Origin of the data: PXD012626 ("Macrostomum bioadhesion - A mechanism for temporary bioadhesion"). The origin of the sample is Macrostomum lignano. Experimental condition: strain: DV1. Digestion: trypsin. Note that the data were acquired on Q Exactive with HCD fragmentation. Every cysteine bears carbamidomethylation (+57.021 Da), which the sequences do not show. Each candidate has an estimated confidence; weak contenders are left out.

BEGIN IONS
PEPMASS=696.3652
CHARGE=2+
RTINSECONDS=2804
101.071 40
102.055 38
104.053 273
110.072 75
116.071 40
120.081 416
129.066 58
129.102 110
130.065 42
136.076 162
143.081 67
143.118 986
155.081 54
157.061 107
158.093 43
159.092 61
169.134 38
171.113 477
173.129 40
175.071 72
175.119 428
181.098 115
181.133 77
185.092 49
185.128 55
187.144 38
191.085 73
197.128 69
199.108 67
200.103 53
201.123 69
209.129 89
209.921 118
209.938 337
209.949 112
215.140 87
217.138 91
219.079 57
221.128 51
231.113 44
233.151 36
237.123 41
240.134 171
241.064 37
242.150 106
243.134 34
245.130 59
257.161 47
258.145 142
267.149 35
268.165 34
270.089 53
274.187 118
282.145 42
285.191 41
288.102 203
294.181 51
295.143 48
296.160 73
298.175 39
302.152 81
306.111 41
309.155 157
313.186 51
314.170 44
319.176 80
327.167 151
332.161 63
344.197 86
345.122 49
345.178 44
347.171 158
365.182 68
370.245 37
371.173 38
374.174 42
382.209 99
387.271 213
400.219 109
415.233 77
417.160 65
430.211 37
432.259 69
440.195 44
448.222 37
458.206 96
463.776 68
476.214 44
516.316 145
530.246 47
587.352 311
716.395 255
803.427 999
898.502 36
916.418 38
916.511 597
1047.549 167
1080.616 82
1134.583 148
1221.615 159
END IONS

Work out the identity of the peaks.
y(1)+ at 175.119 | y(2)+ at 274.187 | y(3)+ at 387.271 | y(4)+ at 516.316 | y(5)+ at 587.352 | y(6)+ at 716.395 | y(7)+ at 803.427 | y(8)+ at 916.511 | y(9)+ at 1047.549 | y(10)+ at 1134.583 | y(11)+ at 1221.615 | b(2)+ at 171.113 | b(3)+ at 258.145 | b(4)+ at 345.178 | b(5)+ at 476.214 | y(1)-NH3+ at 158.093 | y(2)-NH3+ at 257.161 | y(3)-NH3+ at 370.245 | y(8)-H2O+ at 898.502 | b(3)-H2O+ at 240.134 | b(4)-H2O+ at 327.167 | b(5)-H2O+ at 458.206 | a(2)+ at 143.118 | a(5)+ at 448.222 | internal SS-H2O at 157.061 | internal LS-CO at 173.129 | internal SS at 175.071 | internal SM-CO at 191.085 | internal LS at 201.123 | internal EI-CO at 215.140 | internal ML-CO at 217.138 | internal SM at 219.079 | internal EI at 243.134 | internal ML at 245.130 | internal SSM-H2O at 288.102 | internal AEI-H2O at 296.160 | internal SSM at 306.111 | internal AEI at 314.170 | internal SML at 332.161 | internal SEAE at 417.160 | immonium E at 102.055 | immonium M at 104.053

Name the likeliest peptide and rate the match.
GLSSMLSEAEIVR, probability 99%

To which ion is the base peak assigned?
m/z 803.427: y(7)+, the last 7 residues (SEAEIVR), charge 1+.

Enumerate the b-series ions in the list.
b2, b3, b4 and b5.